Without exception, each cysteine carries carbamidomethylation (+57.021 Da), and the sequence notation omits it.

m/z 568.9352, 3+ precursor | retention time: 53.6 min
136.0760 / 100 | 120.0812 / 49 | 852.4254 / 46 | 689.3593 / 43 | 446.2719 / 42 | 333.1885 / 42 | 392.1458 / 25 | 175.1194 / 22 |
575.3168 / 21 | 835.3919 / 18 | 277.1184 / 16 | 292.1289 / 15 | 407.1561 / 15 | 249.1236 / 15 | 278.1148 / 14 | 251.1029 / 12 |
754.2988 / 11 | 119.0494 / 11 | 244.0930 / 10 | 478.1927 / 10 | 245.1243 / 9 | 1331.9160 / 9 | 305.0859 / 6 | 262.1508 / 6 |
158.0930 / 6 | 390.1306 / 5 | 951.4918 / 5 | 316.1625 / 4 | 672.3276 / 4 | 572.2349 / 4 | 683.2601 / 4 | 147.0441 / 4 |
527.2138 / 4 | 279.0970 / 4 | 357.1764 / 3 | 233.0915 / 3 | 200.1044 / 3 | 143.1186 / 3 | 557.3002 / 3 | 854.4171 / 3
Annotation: 175.1194 -> y1 | 262.1508 -> y2 | 333.1885 -> y3 | 446.2719 -> y4 | 575.3168 -> y5 | 689.3593 -> y6 | 852.4254 -> y7 | 951.4918 -> y8 | 277.1184 -> b2 | 392.1458 -> b3 | 683.2601 -> b5 | 754.2988 -> b6 | 158.0930 -> y1-NH3 | 245.1243 -> y2-NH3 | 316.1625 -> y3-NH3 | 557.3002 -> y5-H2O | 672.3276 -> y6-NH3 | 835.3919 -> y7-NH3 | 249.1236 -> a2 | 200.1044 -> int(QA) | 244.0930 -> int(NE) | 251.1029 -> int(DY-CO) | 278.1148 -> int(YN) | 279.0970 -> int(DY) | 292.1289 -> int(YQ) | 357.1764 -> int(NEI) | 407.1561 -> int(DYQ) | 478.1927 -> int(DYQA) | 120.0812 -> immonium F | 136.0760 -> immonium Y
Leading candidate: FEDYQAVYNEIASR [secure, 99%]
Calculated mass: 1703.7791 Da | Matched intensity: 92% | Protein match: Peroxidase (SMACR_04573, A0A8S8ZYY6) | Precursor neutral mass: 1703.784 Da | Residues whose order the peaks leave open: F1-E2, Y4-Q5

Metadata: Organism of origin: Sordaria macrospora. Experimental condition: genotype: wild type; medium: SWG medium. The sample was digested using trypsin. Run on Q Exactive HF, fragmented with HCD.